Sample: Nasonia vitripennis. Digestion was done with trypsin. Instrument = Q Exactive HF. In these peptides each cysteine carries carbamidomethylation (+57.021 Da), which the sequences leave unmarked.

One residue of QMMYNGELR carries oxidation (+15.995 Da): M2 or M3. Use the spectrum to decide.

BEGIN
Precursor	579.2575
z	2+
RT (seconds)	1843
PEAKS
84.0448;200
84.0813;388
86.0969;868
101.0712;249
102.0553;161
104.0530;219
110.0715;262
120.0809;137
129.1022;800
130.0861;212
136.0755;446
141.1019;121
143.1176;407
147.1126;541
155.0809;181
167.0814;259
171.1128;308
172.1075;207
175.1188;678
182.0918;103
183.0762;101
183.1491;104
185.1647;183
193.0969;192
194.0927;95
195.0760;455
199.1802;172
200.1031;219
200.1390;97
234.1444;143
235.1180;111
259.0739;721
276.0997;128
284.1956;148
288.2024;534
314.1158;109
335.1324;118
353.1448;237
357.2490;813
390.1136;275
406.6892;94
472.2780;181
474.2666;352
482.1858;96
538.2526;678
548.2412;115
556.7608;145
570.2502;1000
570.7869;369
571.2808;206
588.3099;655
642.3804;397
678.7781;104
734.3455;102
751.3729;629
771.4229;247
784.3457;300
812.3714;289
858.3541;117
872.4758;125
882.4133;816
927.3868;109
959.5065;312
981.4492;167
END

The observation of b2 at 276.0997 and y7 at 882.4133 is consistent with M2 and inconsistent with M3. The modification is on M2: QM[Oxidation]MYNGELR.

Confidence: 99%
Fragment ions: 84.0448 imm. E-H2O; 86.0969 imm. L/I; 101.0712 a1; 102.0553 imm. E; 104.0530 imm. M; 136.0755 imm. Y; 175.1188 y1; 259.0739 b2-NH3; 276.0997 b2; 288.2024 y2; 335.1324 int(YNG); 390.1136 b3-NH3; 474.2666 y4; 570.2502 parent-H2O++; 571.2808 y5-NH3; 588.3099 y5; 734.3455 y6-NH3; 751.3729 y6; 882.4133 y7
Likely co-fragmented peptide: QASTEAVDPIK (2+, m/z 579.80): 147.1126 y1; 200.1031 b2; 357.2490 y3; 472.2780 y4; 642.3804 y6; 771.4229 y7; 872.4758 y8; 959.5065 y9